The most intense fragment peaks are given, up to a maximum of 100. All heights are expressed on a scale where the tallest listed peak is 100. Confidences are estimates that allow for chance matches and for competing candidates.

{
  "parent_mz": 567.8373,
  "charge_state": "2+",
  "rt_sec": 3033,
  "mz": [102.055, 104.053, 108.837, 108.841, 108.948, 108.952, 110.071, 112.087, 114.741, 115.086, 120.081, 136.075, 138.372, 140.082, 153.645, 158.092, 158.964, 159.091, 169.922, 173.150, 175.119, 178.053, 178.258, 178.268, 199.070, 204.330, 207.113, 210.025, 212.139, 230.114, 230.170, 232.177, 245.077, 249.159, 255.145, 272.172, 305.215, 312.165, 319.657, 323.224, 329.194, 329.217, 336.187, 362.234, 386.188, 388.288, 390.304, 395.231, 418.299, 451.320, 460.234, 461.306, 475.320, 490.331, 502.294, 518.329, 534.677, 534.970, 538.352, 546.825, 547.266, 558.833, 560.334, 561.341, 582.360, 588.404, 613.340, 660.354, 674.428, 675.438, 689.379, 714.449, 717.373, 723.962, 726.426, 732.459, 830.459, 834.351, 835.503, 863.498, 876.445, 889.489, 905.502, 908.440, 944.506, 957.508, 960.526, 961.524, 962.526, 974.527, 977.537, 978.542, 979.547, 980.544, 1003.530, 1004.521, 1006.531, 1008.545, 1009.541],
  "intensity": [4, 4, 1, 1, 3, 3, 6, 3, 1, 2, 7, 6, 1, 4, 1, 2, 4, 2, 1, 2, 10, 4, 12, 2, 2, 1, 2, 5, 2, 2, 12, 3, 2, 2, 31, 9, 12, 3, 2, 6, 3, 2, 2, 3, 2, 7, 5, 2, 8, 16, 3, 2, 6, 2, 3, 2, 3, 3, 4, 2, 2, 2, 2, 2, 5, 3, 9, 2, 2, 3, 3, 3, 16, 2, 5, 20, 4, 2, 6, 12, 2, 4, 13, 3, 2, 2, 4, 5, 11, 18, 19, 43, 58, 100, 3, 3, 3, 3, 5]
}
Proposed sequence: [TMTpro]-LGLSGMPR
Confidence in the match: confident, 99%
Chemical formula: C43[13C]7H88N12[15N]2O13S
Theoretical neutral mass: 1133.6552 Da
Intensity explained: 25%
Backbone bonds with an ion: 7 of 7
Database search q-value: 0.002
Specificity: one end was not made by the enzyme
Matched peaks: y2-17 at 255.145, b5 at 732.459, y7 at 717.373, tag ion at 305.215, b6 at 863.498, y1 at 175.119, y2 at 272.172, b1 at 418.299, a6 at 835.503, b2 at 475.320, a1 at 390.304, immonium M at 104.053, b5-18 at 714.449, b3 at 588.404, b4 at 675.438, y4 at 460.234, immonium R-17 at 112.087, y3-17 at 386.188, y1-17 at 158.092, y5 at 547.266, prec-18(2+) at 558.833, y6 at 660.354

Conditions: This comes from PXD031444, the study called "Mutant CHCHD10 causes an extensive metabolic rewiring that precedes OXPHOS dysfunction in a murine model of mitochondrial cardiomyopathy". Organism(s): Mus musculus. The study asks how mutant CHCHD10 drives metabolic rewiring and the mitochondrial integrated stress response in the heart before bioenergetic failure. Heart tissue from CHCHD10 knock-in mutant mice and wild-type controls was profiled by proteomics. Experimental condition: material: heart. Protease used: trypsin. The measurements used Orbitrap Fusion Lumos as the mass spectrometer and HCD for fragmentation.